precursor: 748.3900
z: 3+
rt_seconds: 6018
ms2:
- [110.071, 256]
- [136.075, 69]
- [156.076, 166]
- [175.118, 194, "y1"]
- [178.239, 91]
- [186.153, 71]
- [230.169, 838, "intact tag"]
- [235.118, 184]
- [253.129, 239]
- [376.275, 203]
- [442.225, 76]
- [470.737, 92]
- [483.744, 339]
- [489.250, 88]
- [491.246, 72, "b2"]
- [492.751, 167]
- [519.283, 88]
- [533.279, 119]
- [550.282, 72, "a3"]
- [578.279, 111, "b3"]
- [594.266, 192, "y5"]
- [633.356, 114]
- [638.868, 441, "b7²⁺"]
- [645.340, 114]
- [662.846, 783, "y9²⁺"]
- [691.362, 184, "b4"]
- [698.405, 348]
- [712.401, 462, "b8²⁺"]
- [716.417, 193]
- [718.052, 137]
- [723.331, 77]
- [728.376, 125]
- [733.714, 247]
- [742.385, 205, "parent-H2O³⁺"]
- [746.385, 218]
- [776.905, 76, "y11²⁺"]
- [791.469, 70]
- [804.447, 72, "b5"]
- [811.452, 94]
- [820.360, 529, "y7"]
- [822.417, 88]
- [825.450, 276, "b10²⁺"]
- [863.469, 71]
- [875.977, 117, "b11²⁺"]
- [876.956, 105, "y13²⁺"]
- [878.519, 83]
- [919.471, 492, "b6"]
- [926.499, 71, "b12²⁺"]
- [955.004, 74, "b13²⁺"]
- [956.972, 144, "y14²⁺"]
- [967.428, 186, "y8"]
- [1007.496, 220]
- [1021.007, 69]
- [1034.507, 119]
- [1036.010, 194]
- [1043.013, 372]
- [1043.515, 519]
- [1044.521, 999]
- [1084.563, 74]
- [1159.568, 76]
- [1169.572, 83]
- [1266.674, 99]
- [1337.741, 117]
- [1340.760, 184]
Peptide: (tmt)-TC(cam)SLLDK(tmt)FPETTGC(cam)R
Estimated probability: 99%
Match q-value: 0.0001
Protein match: Aspartate beta-hydroxylase (ASPH, A0ABI7WJA8)
Location: 667-681
Taxon: Felis catus
Measured neutral mass: 2242.148 Da
Order not shown by the fragments: P9-E10

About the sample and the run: The sample analysed here came from Felis catus. The sample: material: kidney medulla. Cleaved with trypsin. Mass spectrometer used: Orbitrap Fusion Lumos.